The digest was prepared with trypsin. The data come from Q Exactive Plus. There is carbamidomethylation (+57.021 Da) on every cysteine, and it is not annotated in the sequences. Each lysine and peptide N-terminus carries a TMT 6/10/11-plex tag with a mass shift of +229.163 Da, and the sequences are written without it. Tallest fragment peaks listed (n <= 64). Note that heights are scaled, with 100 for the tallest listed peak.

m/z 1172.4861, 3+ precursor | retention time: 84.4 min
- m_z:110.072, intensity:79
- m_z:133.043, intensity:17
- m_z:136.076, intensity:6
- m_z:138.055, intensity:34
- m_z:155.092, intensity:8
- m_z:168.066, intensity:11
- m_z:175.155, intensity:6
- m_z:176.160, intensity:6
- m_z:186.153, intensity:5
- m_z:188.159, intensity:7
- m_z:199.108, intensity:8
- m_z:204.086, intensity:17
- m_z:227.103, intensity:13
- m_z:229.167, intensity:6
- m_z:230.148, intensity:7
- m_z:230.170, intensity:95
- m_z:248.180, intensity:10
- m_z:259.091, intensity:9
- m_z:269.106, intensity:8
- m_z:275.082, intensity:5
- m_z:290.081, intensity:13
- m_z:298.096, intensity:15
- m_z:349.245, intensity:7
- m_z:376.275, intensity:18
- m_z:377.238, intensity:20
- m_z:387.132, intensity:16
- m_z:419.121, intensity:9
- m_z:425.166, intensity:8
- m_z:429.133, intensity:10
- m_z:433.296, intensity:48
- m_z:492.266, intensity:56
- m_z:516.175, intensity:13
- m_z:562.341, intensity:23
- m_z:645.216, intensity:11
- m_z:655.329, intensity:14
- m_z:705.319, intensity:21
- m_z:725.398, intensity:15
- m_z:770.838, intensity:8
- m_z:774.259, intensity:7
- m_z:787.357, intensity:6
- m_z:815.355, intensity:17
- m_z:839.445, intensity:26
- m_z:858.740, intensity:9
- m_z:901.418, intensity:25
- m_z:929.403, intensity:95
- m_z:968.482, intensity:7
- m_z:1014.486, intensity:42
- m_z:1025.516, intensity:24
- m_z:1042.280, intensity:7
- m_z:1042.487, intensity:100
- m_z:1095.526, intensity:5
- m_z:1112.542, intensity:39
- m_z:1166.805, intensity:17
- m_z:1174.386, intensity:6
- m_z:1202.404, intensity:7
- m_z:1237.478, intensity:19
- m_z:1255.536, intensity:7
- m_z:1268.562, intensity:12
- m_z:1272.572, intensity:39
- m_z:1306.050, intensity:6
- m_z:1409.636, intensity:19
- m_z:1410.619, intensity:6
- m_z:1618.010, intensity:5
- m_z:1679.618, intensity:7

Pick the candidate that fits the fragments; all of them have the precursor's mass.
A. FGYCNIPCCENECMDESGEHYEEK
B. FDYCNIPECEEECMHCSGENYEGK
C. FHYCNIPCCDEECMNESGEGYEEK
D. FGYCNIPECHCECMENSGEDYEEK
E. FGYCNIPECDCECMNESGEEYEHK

FDYCNIPECEEECMHCSGENYEGK, choice B. Matches among the b and y ions: 2 for A, 19 for B, 2 for C, 2 for D and 2 for E.

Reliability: confident
Fragment matches: 376.275 y1 | 433.296 y2 | 562.341 y3 | 725.398 y4 | 839.445 y5 | 968.482 y6 | 1025.516 y7 | 1112.542 y8 | 1272.572 y9 | 1409.636 y10 | 705.319 y10++ | 770.838 y11++ | 1237.478 y18++ | 377.238 b1 | 492.266 b2 | 655.329 b3 | 815.355 b4 | 929.403 b5 | 1042.487 b6 | 1255.536 y9-NH3 | 349.245 a1 | 1014.486 a6 | 1166.805 parent-NH3+++ | 199.108 internal PE-CO | 227.103 internal PE | 259.091 internal EE | 269.106 internal MH | 275.082 internal CN | 290.081 internal EC | 298.096 internal HC | 387.132 internal PEC | 419.121 internal ECE | 516.175 internal PECE | 645.216 internal PECEE | 774.259 internal PECEEE | 110.072 imm. H | 133.043 imm. C(cam) | 136.076 imm. Y | 230.170 whole tag